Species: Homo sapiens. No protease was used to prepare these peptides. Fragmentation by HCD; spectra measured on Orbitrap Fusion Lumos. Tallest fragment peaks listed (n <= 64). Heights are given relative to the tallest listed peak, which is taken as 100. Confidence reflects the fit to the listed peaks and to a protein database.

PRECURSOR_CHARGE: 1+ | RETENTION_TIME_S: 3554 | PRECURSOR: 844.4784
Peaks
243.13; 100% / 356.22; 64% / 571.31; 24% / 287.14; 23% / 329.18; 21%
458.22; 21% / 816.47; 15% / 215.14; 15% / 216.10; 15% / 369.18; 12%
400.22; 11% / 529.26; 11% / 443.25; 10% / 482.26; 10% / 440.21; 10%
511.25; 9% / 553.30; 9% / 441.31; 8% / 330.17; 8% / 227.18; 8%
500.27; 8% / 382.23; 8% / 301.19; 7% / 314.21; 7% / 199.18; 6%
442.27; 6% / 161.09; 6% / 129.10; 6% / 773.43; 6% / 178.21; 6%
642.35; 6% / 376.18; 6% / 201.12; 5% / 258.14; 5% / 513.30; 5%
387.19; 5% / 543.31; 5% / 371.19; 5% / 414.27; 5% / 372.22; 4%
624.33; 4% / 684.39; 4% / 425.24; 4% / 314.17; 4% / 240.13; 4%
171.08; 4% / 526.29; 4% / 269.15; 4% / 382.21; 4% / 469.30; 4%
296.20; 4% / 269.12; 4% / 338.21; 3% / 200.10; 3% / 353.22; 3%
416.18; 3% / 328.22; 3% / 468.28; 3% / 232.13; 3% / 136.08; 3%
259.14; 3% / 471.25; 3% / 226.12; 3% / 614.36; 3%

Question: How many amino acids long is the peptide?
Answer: 9 residues.

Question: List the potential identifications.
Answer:
1. EIISGAAAL, 90%

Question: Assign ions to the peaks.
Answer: 243.13 b2, 356.22 b3, 443.25 b4, 500.27 b5, 571.31 b6, 642.35 b7, 471.25 y6-H2O, 425.24 b4-H2O, 482.26 b5-H2O, 553.30 b6-H2O, 624.33 b7-H2O, 215.14 a2, 328.22 a3, 543.31 a6, 614.36 a7, 199.18 internal II-CO, 200.10 internal GAA, 201.12 internal IS, 216.10 internal SGA, 227.18 internal II, 240.13 internal ISG-H2O, 258.14 internal ISG, 287.14 internal SGAA, 296.20 internal IIS-H2O, 314.21 internal IIS, 329.18 internal ISGA